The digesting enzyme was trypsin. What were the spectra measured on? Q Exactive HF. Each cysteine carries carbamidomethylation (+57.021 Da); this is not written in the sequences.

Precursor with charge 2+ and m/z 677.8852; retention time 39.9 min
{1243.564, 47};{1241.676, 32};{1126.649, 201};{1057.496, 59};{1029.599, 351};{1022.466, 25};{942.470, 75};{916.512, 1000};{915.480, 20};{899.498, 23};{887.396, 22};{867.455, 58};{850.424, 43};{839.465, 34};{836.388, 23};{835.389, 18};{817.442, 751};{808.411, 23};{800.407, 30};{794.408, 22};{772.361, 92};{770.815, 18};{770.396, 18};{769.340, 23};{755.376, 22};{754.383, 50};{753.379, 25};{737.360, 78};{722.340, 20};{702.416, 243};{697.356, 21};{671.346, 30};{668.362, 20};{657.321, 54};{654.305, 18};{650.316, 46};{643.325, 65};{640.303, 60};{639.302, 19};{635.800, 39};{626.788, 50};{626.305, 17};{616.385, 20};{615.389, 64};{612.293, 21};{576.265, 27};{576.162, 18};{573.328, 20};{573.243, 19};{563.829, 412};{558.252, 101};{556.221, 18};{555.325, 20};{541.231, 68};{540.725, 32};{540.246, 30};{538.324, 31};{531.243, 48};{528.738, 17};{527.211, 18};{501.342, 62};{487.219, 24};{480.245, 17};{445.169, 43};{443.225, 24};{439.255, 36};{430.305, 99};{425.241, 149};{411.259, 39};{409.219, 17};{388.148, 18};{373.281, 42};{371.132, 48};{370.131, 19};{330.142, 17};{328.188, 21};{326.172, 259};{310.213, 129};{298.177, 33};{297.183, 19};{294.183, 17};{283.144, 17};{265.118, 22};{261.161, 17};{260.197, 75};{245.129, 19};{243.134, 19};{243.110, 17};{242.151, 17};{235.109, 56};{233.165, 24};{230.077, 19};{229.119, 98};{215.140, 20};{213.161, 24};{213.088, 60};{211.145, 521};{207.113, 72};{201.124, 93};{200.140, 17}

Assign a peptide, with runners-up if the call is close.
IDPLVDSNAGLIK (very high, 99%)

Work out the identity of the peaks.
* 916.512 = y9
* 817.442 = y8
* 211.145 = int(PL)
* 563.829 = y11^2
* 1029.599 = y10
* 326.172 = b3
* 702.416 = y7
* 1126.649 = y11
* 425.241 = int(DPLV)
* 310.213 = int(PLV)
* 430.305 = y4
* 229.119 = b2
* 201.124 = a2
* 260.197 = y2
* 615.389 = y6
* 501.342 = y5
* 213.088 = int(DP)
* 373.281 = y3
* 411.259 = a4
* 439.255 = b4
* 298.177 = a3
* 1241.676 = y12
* 538.324 = b5
* 213.161 = int(LV)
* 328.188 = int(LVD)
* 388.148 = int(DSNA)
* 330.142 = int(SNAG)
* 242.151 = int(AGL)
* 243.110 = int(NAG)

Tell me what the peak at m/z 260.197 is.
At m/z 260.197: y2, corresponding to the last 2 residues (IK), charge 1+.